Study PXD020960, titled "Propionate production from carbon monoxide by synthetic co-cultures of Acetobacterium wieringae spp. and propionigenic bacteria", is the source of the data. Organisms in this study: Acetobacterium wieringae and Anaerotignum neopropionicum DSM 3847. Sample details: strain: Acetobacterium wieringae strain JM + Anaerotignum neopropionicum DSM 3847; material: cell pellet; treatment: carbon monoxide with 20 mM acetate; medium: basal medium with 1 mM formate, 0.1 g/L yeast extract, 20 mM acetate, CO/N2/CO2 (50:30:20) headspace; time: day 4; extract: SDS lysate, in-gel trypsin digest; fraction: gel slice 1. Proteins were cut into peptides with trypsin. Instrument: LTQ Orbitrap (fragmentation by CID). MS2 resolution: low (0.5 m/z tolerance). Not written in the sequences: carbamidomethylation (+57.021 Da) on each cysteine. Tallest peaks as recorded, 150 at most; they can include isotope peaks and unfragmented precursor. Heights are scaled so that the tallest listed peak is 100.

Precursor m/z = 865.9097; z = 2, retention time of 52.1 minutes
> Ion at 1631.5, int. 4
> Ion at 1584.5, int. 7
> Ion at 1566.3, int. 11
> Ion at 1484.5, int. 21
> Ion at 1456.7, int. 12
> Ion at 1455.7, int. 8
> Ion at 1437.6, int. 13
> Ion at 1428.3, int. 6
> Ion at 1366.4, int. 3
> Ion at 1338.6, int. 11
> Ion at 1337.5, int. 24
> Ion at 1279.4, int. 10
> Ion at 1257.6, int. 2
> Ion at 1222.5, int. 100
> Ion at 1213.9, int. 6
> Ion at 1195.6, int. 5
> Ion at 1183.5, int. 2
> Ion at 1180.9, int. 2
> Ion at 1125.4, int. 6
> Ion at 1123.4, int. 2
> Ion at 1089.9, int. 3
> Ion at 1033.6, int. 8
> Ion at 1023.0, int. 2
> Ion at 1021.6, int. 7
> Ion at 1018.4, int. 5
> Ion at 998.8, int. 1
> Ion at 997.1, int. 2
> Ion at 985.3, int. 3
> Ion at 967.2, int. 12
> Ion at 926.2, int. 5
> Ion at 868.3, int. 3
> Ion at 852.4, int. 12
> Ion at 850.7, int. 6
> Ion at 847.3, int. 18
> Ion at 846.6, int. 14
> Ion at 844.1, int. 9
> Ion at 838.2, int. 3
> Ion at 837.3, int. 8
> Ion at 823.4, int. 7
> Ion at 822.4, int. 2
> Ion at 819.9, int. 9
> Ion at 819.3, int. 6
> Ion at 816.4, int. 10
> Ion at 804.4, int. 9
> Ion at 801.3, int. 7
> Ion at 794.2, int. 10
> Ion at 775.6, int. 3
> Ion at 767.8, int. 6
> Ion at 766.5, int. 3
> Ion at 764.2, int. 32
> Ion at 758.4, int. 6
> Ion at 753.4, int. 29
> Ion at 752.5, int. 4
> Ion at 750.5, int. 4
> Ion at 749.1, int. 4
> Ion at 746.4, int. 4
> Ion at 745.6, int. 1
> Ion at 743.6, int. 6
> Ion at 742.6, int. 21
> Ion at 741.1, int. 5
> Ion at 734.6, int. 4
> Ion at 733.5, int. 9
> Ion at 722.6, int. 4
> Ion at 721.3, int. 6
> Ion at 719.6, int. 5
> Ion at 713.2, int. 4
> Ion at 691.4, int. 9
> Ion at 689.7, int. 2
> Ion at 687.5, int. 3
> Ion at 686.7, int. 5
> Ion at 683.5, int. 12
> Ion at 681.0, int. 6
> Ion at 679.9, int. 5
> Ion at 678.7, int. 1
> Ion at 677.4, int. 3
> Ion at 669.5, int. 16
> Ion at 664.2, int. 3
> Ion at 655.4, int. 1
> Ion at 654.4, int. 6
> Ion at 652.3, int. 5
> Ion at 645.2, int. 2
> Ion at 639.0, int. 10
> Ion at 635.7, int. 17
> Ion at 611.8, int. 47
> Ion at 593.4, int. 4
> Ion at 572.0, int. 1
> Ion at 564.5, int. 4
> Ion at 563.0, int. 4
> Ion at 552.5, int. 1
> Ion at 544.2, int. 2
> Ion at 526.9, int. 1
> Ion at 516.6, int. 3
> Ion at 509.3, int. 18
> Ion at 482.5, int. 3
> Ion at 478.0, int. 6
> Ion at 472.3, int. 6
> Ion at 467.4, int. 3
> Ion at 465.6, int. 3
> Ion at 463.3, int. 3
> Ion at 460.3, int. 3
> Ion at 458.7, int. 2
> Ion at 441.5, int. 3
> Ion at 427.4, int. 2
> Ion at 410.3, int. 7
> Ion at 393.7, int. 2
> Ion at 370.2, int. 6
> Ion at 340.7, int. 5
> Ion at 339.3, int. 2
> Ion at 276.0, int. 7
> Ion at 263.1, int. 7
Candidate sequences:
  VFFDPDFVEEMVEK (fairly high)
Mass error: +8.0 ppm | Intensity explained: 43% | Backbone bonds with an ion: 10 of 13 | Protein: Methyltransferase (mtgB, A0A5D0WHW4) | Residues: 52-65
Labelled peaks:
276.0: y2
509.3: b4
611.8: y10^2+
669.5: y11^2+
721.3: b6
742.6: y12^2+
764.2: y6
816.4: y13^2+
868.3: b7
967.2: b8
1125.4: y9
1222.5: y10
1337.5: y11
1338.6: y11 iso1
1437.6: b12-H2O
1455.7: b12
1484.5: y12
1584.5: b13
1631.5: y13